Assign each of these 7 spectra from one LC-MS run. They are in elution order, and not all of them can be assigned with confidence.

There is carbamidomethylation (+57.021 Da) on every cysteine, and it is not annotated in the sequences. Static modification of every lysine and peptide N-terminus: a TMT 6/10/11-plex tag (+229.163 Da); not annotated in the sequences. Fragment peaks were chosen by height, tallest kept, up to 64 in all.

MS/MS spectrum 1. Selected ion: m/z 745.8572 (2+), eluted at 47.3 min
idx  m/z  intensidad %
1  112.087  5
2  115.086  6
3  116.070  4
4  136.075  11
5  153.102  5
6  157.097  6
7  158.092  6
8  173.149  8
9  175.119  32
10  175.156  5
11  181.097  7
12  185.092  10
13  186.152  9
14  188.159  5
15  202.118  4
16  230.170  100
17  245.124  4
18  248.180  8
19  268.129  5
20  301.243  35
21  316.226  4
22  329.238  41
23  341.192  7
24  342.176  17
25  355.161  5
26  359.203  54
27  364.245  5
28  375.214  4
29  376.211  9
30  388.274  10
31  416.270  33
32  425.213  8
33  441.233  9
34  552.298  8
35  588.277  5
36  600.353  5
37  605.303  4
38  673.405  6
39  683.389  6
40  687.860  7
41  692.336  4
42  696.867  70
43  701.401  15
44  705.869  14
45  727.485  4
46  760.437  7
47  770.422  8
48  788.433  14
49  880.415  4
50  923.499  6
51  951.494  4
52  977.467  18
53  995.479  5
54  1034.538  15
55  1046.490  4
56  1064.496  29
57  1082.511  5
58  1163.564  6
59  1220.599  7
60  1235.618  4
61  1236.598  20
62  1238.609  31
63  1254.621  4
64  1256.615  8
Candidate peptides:
1) VSPSTSYT[+79.9663]PSR (prob. 99%)
Modifications: phosphorylation on T8 | Elemental formula: C58[13C]4H101N15[15N]O24P | Explained intensity: 71% | Bond coverage: 8 of 10 | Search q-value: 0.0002
Ions assigned: [(112.087, "immonium R-NH3"), (136.075, "immonium Y"), (157.097, "internal-SP-CO"), (158.092, "y1-NH3"), (175.119, "y1"), (185.092, "internal-SP"), (230.170, "intact tag"), (245.124, "y2-NH3"), (301.243, "a1"), (329.238, "b1"), (341.192, "y3-H2O"), (342.176, "y3-NH3"), (359.203, "y3"), (388.274, "a2"), (416.270, "b2"), (600.353, "b4"), (605.303, "y5-H3PO4"), (673.405, "a5"), (683.389, "b5-H2O"), (692.336, "y6-H3PO4"), (696.867, "precursor-H3PO4++"), (701.401, "b5"), (760.437, "a6"), (770.422, "b6-H2O"), (788.433, "b6"), (880.415, "y8-H3PO4"), (923.499, "a7"), (951.494, "b7"), (977.467, "y9-H3PO4"), (1034.538, "b8-H3PO4"), (1064.496, "y10-H3PO4")]

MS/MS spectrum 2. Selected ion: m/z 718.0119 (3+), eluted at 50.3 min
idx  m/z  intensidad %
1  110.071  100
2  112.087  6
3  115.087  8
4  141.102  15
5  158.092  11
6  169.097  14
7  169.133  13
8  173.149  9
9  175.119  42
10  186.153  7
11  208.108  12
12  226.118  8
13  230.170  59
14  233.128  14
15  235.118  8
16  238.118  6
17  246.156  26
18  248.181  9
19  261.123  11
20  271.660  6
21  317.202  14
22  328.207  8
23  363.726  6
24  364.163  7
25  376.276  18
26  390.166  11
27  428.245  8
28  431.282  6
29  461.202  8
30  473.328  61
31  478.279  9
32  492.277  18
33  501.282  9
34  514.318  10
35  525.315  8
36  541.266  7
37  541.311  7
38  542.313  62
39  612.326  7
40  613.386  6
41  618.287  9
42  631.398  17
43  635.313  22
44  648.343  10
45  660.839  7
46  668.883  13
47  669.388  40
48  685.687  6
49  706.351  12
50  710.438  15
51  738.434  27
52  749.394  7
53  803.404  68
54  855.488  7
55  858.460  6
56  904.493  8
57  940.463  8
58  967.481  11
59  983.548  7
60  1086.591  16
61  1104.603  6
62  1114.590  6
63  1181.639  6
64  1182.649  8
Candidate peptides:
1) LRS[+79.9663]SAEQMHPAPYEAR (prob. 60%)
2) LRSS[+79.9663]AEQMHPAPYEAR (prob. 35%)
The site of the modification is ambiguous.
Ions assigned under the best match: [(110.071, "immonium H"), (112.087, "immonium R-NH3"), (158.092, "y1-NH3"), (175.119, "y1"), (230.170, "intact tag"), (246.156, "y2"), (261.123, "y4-NH3++"), (328.207, "b4-H3PO4++"), (363.726, "b5-H3PO4++"), (390.166, "internal-PYE"), (428.245, "b6-H3PO4++"), (461.202, "internal-APYE"), (492.277, "b7-H3PO4++"), (541.266, "b7++"), (618.287, "y5-NH3"), (635.313, "y5"), (648.343, "b3-H2O"), (706.351, "y6"), (803.404, "y7"), (855.488, "b6-H3PO4"), (940.463, "y8"), (983.548, "b7-H3PO4"), (1114.590, "b8-H3PO4")]

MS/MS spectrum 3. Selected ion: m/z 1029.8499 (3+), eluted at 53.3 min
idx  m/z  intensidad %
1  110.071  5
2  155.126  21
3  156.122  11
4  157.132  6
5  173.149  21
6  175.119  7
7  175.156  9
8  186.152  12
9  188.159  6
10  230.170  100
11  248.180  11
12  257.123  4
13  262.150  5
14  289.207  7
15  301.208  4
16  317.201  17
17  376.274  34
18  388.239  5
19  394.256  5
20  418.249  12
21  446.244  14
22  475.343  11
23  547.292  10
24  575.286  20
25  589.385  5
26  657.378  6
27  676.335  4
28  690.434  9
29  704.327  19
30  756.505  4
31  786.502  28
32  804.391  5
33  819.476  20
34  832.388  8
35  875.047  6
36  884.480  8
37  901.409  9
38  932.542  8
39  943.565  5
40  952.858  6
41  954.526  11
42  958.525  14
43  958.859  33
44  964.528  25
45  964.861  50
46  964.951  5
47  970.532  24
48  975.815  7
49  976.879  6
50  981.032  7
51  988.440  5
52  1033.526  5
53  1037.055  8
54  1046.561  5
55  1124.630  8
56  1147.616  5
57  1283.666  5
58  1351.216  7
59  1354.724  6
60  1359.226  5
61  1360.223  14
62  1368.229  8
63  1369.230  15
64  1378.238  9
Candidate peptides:
1) SEEEQS[+79.9663]SSS[+79.9663]VKKDETNVK (prob. 30%)
2) SEEEQS[+79.9663]SS[+79.9663]SVKKDETNVK (prob. 30%)
3) SEEEQSS[+79.9663]S[+79.9663]SVKKDETNVK (prob. 15%)
4) SEEEQSS[+79.9663]SS[+79.9663]VKKDETNVK (prob. 10%)
The site of the modification is ambiguous.
Ions assigned under the best match: [(230.170, "intact tag"), (289.207, "a1"), (317.201, "b1"), (376.274, "y1"), (418.249, "a2"), (446.244, "b2"), (475.343, "y2"), (547.292, "a3"), (575.286, "b3"), (589.385, "y3"), (676.335, "a4"), (690.434, "y4"), (704.327, "b4"), (804.391, "a5"), (819.476, "y5"), (832.388, "b5"), (901.409, "b6-H3PO4"), (988.440, "b7-H3PO4")]

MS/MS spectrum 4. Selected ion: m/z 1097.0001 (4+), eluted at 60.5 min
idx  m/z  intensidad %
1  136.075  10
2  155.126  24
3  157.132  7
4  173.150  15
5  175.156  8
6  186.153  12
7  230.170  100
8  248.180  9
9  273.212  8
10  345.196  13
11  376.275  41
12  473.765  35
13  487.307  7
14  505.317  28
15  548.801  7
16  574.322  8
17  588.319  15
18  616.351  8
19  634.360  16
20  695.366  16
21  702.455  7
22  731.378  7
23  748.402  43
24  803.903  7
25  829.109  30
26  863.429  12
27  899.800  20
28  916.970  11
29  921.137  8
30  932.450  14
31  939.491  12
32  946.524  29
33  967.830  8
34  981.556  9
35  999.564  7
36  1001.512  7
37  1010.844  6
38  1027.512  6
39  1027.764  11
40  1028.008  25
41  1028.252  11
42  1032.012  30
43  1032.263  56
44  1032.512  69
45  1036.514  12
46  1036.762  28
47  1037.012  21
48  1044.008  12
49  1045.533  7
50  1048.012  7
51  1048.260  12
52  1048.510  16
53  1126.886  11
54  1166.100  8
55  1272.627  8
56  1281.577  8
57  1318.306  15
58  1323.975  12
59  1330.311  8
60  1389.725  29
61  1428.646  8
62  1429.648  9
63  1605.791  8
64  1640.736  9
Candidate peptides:
1) DKEDTQVDSEARPM[+15.9949]KDET[+79.9663]FGEYS[+79.9663]DNEEK (prob. 95%)
Modifications: oxidation on M14, phosphorylation on T18 and phosphorylation on S23 | Elemental formula: C167[13C]16H288N40[15N]4O73P2S | Explained intensity: 44% | Bond coverage: 12 of 27
Ions assigned: [(136.075, "immonium Y"), (230.170, "intact tag"), (345.196, "b1"), (376.275, "y1"), (473.765, "b4++"), (487.307, "y2-H2O"), (505.317, "y2"), (588.319, "b6++"), (616.351, "y3-H2O"), (634.360, "y3"), (695.366, "b8++"), (702.455, "b2"), (731.378, "y4-NH3"), (748.402, "y4"), (863.429, "y5"), (916.970, "b12++"), (932.450, "y6-H3PO4"), (946.524, "b4"), (1281.577, "y9-H3PO4"), (1389.725, "b8"), (1428.646, "y10-H3PO4"), (1429.648, "y10-H3PO4 isotope"), (1605.791, "b10")]

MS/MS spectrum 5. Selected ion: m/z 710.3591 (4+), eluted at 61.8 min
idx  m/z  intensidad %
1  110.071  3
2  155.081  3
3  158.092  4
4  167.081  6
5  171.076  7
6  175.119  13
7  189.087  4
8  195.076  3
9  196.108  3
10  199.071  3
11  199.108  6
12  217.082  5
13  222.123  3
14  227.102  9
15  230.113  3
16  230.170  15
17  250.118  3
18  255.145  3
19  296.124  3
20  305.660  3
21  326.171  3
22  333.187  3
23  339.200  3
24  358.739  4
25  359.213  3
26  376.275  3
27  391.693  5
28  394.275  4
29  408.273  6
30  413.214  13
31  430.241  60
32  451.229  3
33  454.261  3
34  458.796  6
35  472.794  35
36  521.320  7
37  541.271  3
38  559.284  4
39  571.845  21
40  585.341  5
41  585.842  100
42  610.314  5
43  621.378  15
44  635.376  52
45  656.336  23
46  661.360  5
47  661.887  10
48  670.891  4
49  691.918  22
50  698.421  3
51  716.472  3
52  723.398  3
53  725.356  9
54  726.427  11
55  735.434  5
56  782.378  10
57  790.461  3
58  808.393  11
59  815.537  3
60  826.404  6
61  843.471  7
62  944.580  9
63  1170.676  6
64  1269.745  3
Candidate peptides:
1) EKVEPEVLSTDTQTS[+79.9663]PEPGTR (prob. 95%)
Modifications: phosphorylation on S15 | Elemental formula: C112[13C]8H199N28[15N]2O46P | Explained intensity: 75% | Bond coverage: 15 of 20
Ions assigned: [(155.081, "internal-PG"), (158.092, "y1-NH3"), (171.076, "internal-ST-H2O"), (175.119, "y1"), (189.087, "internal-ST"), (199.071, "internal-TD-H2O"), (199.108, "internal-EP-CO"), (217.082, "internal-TD"), (227.102, "internal-EP"), (230.113, "internal-TQ"), (230.170, "intact tag"), (326.171, "internal-VEP"), (333.187, "y3"), (358.739, "b2++"), (359.213, "b1"), (408.273, "b3++"), (413.214, "y4-NH3"), (430.241, "y4"), (472.794, "b4++"), (521.320, "b5++"), (541.271, "y5-H2O"), (559.284, "y5"), (585.842, "b6++"), (635.376, "b7++"), (656.336, "y6"), (691.918, "b8++"), (716.472, "b2"), (725.356, "y7-H3PO4"), (726.427, "b9-H2O++"), (735.434, "b9++"), (815.537, "b3"), (826.404, "y8-H3PO4"), (843.471, "b11++"), (944.580, "b4"), (1170.676, "b6"), (1269.745, "b7")]

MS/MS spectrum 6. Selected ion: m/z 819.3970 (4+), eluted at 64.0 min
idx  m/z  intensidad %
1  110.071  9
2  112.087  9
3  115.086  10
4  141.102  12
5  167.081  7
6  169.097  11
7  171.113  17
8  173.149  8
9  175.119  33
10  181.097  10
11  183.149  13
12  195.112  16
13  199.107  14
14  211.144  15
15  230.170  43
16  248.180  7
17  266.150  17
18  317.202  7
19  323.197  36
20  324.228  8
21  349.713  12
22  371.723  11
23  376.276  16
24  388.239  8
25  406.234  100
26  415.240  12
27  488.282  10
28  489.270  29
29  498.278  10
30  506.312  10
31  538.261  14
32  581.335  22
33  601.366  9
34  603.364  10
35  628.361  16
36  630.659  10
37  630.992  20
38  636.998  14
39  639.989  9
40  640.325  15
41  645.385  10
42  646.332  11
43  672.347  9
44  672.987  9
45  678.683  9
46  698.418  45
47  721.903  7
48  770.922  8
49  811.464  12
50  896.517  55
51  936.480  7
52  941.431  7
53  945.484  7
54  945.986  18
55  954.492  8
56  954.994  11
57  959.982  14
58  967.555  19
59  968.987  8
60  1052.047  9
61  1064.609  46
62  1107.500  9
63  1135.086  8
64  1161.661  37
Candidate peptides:
1) SATRPS[+79.9663]PS[+79.9663]PERSSTGPEPPAPTPLLAER (prob. 50%)
2) SATRPS[+79.9663]PSPERSS[+79.9663]TGPEPPAPTPLLAER (prob. 10%)
3) SATRPS[+79.9663]PSPERS[+79.9663]STGPEPPAPTPLLAER (prob. 10%)
4) SATRPS[+79.9663]PSPERSST[+79.9663]GPEPPAPTPLLAER (prob. 10%)
The site of the modification is ambiguous.
Ions assigned under the best match: [(112.087, "immonium R-NH3"), (141.102, "internal-PA-CO"), (169.097, "internal-PA"), (171.113, "internal-PT-CO"), (175.119, "y1"), (181.097, "internal-PT-H2O"), (183.149, "internal-PL-CO"), (195.112, "internal-PP"), (199.107, "internal-PT"), (211.144, "internal-PL"), (230.170, "intact tag"), (266.150, "internal-PPA"), (317.202, "b1"), (323.197, "b4++"), (324.228, "internal-PLL"), (349.713, "y6++"), (371.723, "b5++"), (388.239, "b2"), (406.234, "b6-H3PO4++"), (488.282, "y4"), (538.261, "b8-H3PO4++"), (581.335, "y11++"), (601.366, "y5"), (628.361, "b4-NH3"), (645.385, "b4"), (698.418, "y6"), (811.464, "b6-H3PO4"), (896.517, "y8"), (967.555, "y9"), (1064.609, "y10"), (1161.661, "y11")]

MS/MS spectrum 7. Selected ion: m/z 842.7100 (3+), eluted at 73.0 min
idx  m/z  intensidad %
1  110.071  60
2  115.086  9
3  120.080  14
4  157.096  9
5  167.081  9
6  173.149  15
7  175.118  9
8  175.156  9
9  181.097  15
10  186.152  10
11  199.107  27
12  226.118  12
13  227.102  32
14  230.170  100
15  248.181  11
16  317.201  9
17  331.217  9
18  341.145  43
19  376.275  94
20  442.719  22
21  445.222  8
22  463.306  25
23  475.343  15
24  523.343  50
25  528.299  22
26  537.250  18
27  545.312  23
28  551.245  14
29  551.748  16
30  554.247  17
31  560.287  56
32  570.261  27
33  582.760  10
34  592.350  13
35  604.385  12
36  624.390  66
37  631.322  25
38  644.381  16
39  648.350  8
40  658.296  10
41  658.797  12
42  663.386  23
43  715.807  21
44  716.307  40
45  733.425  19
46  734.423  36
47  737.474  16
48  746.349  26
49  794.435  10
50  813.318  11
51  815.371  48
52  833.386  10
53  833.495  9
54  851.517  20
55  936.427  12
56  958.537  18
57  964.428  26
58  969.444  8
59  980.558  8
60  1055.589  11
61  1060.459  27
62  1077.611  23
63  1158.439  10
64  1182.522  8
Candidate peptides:
1) SQDADS[+79.9663]PGSS[+79.9663]GAPENLTFK (prob. 45%)
2) SQDADS[+79.9663]PGS[+79.9663]SGAPENLTFK (prob. 40%)
3) SQDADSPGS[+79.9663]S[+79.9663]GAPENLTFK (prob. 10%)
The site of the modification is ambiguous.
Ions assigned under the best match: [(120.080, "immonium F"), (226.118, "internal-GAP"), (230.170, "intact tag"), (317.201, "b1"), (341.145, "internal-PEN"), (376.275, "y1"), (523.343, "y2"), (560.287, "b3"), (624.390, "y3"), (631.322, "b4"), (737.474, "y4"), (746.349, "b5"), (815.371, "b6-H3PO4"), (851.517, "y5"), (969.444, "b8-H3PO4"), (980.558, "y6"), (1077.611, "y7")]

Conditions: The sample derives from Homo sapiens. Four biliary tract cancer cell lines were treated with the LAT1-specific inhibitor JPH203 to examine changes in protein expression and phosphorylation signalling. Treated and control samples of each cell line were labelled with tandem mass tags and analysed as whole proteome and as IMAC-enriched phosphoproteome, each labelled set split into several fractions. Sample details: strain: HuCCT1; material: biliary tract cancer cells; extract: IMAC phosphopeptide enrichment. The sample was digested using trypsin. MS instrument: Q Exactive.